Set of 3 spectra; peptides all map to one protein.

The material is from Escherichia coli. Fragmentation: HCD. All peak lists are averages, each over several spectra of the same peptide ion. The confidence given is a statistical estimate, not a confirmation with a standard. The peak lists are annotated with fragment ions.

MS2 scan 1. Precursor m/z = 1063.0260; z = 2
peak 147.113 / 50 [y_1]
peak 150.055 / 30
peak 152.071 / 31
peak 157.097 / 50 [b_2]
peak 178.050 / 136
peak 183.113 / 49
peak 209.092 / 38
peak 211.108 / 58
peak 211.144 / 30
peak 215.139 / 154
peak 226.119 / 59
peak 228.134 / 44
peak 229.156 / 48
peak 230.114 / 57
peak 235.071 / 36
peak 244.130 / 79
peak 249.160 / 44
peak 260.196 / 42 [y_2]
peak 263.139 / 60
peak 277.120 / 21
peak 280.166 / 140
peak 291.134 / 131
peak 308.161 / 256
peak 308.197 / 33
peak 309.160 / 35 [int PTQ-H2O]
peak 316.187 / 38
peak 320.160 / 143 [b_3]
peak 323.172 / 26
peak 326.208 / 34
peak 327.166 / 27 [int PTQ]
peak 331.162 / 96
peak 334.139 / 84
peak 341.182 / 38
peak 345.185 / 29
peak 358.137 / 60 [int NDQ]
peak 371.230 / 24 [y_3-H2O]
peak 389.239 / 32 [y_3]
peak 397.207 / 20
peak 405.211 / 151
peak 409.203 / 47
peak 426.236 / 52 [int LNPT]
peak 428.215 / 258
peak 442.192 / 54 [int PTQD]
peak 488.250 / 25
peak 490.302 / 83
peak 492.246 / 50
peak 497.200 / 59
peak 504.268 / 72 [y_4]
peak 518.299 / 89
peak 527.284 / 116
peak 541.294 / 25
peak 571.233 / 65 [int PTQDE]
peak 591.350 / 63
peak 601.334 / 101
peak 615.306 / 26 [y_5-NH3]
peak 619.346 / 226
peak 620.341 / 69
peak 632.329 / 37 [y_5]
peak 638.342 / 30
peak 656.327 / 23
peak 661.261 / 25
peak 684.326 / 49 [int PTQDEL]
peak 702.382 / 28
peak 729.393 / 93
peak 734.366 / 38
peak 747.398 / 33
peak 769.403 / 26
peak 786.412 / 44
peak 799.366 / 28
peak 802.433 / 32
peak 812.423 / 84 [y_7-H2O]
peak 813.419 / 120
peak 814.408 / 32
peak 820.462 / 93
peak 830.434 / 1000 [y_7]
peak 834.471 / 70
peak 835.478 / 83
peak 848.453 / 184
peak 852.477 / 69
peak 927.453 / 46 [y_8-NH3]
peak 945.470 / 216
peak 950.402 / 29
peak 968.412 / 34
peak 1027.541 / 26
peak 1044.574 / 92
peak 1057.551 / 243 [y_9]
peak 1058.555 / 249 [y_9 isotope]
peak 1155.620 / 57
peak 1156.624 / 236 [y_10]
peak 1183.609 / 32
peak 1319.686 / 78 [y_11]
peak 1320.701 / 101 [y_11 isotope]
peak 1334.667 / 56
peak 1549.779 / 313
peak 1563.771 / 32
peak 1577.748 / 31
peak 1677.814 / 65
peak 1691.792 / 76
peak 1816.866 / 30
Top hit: VGYI(ox)NDQYVLNPTQDELK (confidence 99%)

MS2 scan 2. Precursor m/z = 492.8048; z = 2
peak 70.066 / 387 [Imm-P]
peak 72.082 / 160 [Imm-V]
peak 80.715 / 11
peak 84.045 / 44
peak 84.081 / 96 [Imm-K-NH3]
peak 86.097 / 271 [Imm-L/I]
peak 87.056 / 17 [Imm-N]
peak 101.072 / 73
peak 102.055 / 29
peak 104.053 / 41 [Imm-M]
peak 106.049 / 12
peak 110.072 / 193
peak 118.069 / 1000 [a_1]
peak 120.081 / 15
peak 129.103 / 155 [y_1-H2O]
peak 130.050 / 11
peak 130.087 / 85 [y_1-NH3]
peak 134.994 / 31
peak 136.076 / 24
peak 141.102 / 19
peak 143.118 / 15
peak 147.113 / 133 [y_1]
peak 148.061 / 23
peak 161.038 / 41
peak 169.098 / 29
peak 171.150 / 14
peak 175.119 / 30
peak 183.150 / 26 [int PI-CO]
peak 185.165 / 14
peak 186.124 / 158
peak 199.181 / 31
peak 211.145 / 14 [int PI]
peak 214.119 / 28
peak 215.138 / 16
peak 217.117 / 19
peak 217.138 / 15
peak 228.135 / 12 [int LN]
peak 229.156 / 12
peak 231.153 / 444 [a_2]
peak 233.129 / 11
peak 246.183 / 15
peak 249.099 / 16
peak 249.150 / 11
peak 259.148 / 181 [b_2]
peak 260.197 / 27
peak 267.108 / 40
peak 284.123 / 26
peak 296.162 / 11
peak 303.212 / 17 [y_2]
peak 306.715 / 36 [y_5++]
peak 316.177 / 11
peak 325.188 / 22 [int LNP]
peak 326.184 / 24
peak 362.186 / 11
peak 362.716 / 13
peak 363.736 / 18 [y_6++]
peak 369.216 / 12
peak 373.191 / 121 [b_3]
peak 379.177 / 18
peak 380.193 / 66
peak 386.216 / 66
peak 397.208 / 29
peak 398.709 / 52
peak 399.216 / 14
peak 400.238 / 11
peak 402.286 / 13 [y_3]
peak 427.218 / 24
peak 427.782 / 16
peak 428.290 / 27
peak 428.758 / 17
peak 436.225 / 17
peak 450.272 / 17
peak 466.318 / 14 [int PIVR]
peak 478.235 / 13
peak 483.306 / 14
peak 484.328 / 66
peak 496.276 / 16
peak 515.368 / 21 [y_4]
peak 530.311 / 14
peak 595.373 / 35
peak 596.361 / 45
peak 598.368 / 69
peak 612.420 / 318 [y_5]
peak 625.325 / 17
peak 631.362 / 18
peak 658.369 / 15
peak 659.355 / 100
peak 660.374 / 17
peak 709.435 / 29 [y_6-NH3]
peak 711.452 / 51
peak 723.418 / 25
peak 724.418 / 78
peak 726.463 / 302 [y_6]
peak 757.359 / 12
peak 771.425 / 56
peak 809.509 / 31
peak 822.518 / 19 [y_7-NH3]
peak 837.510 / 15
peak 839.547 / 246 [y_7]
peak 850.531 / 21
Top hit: (me)-MLNPIVRK (confidence 99%)

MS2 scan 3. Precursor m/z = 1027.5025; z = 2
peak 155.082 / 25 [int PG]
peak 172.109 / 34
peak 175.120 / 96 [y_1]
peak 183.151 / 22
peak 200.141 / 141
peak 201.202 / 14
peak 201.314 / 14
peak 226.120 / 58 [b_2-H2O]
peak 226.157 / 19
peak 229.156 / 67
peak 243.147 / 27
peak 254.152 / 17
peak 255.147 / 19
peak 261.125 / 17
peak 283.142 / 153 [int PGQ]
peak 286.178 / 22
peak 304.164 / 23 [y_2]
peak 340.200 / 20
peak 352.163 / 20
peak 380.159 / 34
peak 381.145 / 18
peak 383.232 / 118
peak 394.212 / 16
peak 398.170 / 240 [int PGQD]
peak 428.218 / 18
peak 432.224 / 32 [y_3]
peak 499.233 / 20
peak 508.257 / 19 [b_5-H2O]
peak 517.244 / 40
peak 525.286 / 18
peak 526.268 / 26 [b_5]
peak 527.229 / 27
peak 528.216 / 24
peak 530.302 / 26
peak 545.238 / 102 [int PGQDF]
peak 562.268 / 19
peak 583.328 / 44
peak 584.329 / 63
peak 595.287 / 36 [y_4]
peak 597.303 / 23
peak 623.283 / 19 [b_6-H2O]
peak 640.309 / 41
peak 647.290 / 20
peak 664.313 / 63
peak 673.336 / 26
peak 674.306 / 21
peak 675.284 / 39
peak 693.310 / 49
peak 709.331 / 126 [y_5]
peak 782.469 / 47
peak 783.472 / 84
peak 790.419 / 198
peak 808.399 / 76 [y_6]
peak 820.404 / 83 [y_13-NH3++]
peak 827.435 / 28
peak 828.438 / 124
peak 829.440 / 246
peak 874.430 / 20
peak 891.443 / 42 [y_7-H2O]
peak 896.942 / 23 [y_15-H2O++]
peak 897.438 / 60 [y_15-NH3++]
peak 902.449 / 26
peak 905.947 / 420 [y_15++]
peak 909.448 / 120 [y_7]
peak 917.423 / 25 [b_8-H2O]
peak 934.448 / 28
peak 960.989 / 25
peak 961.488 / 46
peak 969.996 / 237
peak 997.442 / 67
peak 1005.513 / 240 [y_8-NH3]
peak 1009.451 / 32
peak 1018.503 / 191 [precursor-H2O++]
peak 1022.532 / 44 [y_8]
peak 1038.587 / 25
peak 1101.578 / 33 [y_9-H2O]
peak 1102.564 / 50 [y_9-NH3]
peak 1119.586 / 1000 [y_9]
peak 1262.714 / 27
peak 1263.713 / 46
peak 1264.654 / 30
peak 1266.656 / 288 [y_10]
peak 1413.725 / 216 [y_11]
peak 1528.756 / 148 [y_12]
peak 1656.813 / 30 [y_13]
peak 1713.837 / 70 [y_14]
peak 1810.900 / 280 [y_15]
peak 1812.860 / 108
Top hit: AK(co2)PGQDFFPLTVNYQER (confidence 99%)

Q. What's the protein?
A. Polyribonucleotide nucleotidyltransferase (pnp, P05055).

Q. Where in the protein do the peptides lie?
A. MLNPIVRK (1-8), AKPGQDFFPLTVNYQER (50-66), VGYINDQYVLNPTQDELK (154-171).

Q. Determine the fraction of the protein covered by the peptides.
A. 43 of the 711 residues, or 6%.